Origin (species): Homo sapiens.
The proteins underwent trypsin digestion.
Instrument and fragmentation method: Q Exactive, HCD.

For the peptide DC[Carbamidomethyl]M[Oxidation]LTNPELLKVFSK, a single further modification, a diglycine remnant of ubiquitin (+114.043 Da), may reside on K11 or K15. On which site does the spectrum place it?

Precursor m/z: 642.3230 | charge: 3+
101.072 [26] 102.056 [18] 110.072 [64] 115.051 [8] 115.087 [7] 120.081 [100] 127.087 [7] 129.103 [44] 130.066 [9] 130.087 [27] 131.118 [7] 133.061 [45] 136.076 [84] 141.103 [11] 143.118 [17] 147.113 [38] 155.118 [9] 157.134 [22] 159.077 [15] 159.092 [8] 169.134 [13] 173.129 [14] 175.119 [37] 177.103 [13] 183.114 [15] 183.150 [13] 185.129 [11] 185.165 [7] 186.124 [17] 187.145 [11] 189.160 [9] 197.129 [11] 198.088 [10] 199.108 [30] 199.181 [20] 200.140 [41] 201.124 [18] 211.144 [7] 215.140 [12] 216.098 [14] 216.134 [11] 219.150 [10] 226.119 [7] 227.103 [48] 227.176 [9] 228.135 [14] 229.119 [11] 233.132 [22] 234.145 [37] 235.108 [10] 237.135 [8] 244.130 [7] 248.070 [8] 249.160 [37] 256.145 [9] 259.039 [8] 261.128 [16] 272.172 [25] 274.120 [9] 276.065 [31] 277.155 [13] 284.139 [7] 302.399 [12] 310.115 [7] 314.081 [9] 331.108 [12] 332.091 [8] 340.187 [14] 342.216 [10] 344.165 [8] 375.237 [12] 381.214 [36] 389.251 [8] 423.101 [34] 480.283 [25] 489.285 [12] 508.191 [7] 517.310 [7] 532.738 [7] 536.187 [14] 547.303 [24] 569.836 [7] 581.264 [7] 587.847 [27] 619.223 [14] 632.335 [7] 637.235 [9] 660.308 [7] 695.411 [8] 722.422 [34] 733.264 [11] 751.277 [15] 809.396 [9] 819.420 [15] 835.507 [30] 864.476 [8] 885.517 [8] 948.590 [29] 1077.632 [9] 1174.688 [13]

Site: K11. Peptide: DC[Carbamidomethyl]M[Oxidation]LTNPELLK[GG]VFSK. Putting the modification on K11 matches y1+ at 147.113, y2+ at 234.145 and y3+ at 381.214; putting it on K15 does not.

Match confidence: confident
Peaks accounted for:
102.056 → imm E
120.081 → imm F
129.103 → y1-H2O+
130.087 → y1-NH3+
147.113 → y1+
216.134 → y2-H2O+
234.145 → y2+
248.070 → a2+
276.065 → b2+
340.187 → int(PEL)
381.214 → y3+
423.101 → b3+
480.283 → y4+
489.285 → int(K[GG]VF)
508.191 → a4+
536.187 → b4+
587.847 → y9++
619.223 → b5-H2O+
637.235 → b5+
695.411 → int(PELLK[GG])
722.422 → y5+
733.264 → b6-H2O+
751.277 → b6+
835.507 → y6+
948.590 → y7+
1077.632 → y8+
1174.688 → y9+